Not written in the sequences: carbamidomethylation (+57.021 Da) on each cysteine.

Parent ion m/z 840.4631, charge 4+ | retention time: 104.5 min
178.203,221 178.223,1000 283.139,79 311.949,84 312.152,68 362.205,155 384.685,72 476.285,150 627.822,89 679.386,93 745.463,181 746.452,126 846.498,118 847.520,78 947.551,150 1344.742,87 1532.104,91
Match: VVYIFGPPVK[GG]EPPTDVTPTFLTTGVLSTLR
Estimated confidence: possible
Alternative assignments: -
Measured neutral mass: 3357.823 Da
Fragment assignments: 362.205: b3; 476.285: y4; 679.386: b6; 745.463: y7; 846.498: y8; 947.551: y9

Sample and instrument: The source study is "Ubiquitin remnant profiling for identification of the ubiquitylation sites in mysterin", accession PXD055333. The sample material stems from Homo sapiens. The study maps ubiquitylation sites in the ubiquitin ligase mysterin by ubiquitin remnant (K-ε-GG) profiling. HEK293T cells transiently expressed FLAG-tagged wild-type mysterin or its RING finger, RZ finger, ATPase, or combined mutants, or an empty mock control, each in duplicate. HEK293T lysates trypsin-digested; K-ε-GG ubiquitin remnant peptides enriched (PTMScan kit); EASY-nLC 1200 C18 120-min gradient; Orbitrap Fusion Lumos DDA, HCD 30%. The sample: strain: HEK293T; material: cells; genotype: mysterin RZ finger mutant (H4509A) overexpression; extract: K-ε-GG ubiquitin remnant peptide enrichment. Proteolysis: trypsin. These are HCD spectra acquired on Orbitrap Fusion Lumos.